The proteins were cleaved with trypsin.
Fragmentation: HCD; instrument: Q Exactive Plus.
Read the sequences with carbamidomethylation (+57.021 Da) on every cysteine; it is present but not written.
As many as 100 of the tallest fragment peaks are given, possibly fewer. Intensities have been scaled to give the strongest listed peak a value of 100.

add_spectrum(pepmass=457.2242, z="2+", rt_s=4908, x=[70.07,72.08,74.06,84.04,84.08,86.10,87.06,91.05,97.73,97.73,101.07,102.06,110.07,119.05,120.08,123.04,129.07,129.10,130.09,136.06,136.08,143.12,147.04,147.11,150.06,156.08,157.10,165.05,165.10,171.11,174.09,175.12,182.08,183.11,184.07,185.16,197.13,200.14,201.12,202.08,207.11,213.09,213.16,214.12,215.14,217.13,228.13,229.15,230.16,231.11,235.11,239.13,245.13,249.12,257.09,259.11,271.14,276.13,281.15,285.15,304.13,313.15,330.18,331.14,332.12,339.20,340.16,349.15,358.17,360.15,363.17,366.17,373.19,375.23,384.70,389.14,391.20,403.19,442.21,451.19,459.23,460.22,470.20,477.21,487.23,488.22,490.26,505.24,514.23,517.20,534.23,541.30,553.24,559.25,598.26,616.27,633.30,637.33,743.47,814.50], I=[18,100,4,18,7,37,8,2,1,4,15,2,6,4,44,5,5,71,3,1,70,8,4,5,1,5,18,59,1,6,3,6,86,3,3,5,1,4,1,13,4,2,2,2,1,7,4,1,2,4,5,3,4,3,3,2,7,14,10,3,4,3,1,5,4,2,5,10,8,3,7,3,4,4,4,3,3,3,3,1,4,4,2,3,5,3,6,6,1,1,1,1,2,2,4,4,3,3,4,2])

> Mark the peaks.
72.08 -> V immonium | 182.08 -> y1 | 129.10 -> a2 | 136.08 -> Y immonium | 120.08 -> F immonium | 84.04 -> Q-NH3 immonium | 157.10 -> b2 | 101.07 -> Q immonium | 276.13 -> internal-FQ | 202.08 -> internal-NS | 349.15 -> internal-NSF | 281.15 -> y2 | 87.06 -> N immonium | 358.17 -> b4 | 363.17 -> internal-SFQ | 271.14 -> b3 | 505.24 -> b5 | 487.23 -> b5-H2O | 340.16 -> b4-H2O | 331.14 -> internal-NSF-H2O | 235.11 -> internal-SF | 200.14 -> internal-QV-CO | 207.11 -> internal-SF-CO | 616.27 -> b6-NH3 | 228.13 -> internal-QV | 477.21 -> internal-NSFQ | 174.09 -> internal-NS-CO | 633.30 -> b6 | 184.07 -> internal-NS-H2O | 391.20 -> y3-H2O | 214.12 -> internal-VN

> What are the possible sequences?
GVNSFQVY
Certainty: 0.98
Could also be: none close

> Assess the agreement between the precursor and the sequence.
Compared with the calculated m/z (457.2243), the error amounts to -0.3 ppm.